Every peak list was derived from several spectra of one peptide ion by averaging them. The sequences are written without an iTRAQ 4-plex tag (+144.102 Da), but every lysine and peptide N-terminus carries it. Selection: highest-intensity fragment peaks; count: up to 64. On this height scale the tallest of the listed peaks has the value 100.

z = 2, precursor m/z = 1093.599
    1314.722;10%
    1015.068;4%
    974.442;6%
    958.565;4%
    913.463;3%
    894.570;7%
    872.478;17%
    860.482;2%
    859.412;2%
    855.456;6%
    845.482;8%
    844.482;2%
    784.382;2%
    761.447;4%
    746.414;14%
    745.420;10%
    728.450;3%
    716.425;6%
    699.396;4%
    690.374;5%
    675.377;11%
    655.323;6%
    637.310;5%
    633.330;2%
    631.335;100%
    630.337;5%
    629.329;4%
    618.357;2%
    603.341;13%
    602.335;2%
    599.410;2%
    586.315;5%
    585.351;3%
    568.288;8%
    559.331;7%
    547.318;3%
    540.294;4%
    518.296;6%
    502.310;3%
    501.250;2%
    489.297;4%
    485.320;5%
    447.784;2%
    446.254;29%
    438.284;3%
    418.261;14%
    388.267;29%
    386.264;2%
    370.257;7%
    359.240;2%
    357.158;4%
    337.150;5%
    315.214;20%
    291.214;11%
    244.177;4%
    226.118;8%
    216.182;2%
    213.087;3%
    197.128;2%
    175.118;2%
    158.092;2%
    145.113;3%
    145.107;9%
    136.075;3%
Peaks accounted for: 145.107 is intact tag | 158.092 is y1-NH3 | 175.118 is y1 | 216.182 is a1 | 226.118 is internal QP | 244.177 is b1 | 315.214 is b2 | 357.158 is internal PQM | 359.240 is y3 | 418.261 is a3 | 446.254 is b3 | 547.318 is y5 | 603.341 is a5 | 618.357 is y6 | 631.335 is b5 | 675.377 is y7 | 746.414 is y8 | 844.482 is a7 | 845.482 is y9 | 855.456 is b7-NH3 | 872.478 is b7 | 958.565 is y10 | 1314.722 is y13
Match: VAMANIQPQMLVAGATSIAR, 98%
Calculated monoisotopic mass: 2185.1833 Da | Share of listed intensity explained: 58% | Bonds covered: 13 of 19 | Order not fixed by the main ion series: A4-N5, I6-Q7, P8-M10, T16-S17, I18-A19

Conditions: The sample originates from Plasmodium falciparum. Precursor fragmentation: HCD.